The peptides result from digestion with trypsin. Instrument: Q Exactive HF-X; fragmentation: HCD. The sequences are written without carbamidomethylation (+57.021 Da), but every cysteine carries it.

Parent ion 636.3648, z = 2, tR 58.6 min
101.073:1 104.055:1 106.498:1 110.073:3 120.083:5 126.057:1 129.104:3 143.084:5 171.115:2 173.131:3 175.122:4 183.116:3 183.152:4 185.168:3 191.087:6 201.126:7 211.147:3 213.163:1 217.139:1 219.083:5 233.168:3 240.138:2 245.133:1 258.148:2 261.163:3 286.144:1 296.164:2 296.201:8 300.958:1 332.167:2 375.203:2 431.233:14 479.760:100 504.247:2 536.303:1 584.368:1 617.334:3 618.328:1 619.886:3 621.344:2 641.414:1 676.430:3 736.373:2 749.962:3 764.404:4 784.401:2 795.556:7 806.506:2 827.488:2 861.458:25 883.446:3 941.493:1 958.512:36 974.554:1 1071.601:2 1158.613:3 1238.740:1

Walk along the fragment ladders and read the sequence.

In neutral form, the 2+ precursor at m/z 636.3648 has a mass of 1270.715 Da.

y series | from C-terminus | start H2O + H+ (19.018):
y1 175.122: +156.104 = R
y3 375.203: +200.081 = a gap that may be A + E (this step gives no order)
y4 504.247: +129.044 = E
y5 617.334: +113.087 = L/I
y6 764.404: +147.070 = F
y7 861.458: +97.054 = P
y8 958.512: +97.054 = P
y9 1071.601: +113.089 = L/I
Subtracting the last y ion from MH+: 200.12 = a gap that may be L/I + S, or T + V (this step gives no order)

Result: <200.12>LPPFLE<200.081>R, incomplete where a mass is shown. Leu and Ile weigh the same, so both are written L.

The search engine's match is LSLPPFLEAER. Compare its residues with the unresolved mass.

- LS: calculated 200.116, observed 200.12
- AE: calculated 200.080, observed 200.081
The whole peptide comes to 1270.692 Da, against 1270.715 measured.

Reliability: 99%
Matched peaks: 479.760 is y8²⁺, 958.512 is y8, 861.458 is y7, 431.233 is y7²⁺, 296.201 is b3-H2O, 201.126 is b2, 120.083 is immonium F, 175.122 is y1, 183.152 is int(LP-CO), 764.404 is y6, 211.147 is int(LP), 617.334 is y5, 183.116 is b2-H2O, 261.163 is int(FL), 173.131 is a2, 233.168 is int(FL-CO), 504.247 is y4, 1071.601 is y9, 375.203 is y3, 245.133 is int(PF), 217.139 is int(PF-CO), 941.493 is y8-NH3, 536.303 is y9²⁺